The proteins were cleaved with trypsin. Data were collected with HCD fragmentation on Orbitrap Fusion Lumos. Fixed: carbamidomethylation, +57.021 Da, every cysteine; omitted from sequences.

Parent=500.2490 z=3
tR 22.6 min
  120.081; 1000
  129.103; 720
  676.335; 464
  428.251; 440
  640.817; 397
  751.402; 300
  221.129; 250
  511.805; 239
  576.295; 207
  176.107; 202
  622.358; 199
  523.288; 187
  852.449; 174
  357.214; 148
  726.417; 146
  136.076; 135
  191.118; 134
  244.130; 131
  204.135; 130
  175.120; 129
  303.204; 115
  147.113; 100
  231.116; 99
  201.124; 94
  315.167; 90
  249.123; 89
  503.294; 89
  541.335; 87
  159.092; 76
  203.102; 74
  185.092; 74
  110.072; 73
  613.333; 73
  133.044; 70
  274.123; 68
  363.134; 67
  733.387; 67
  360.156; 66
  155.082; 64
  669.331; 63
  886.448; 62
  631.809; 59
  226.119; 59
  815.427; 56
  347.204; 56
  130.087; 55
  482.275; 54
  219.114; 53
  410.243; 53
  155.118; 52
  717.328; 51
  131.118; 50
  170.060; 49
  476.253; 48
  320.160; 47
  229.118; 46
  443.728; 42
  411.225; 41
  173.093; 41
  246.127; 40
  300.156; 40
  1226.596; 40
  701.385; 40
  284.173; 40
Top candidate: not identified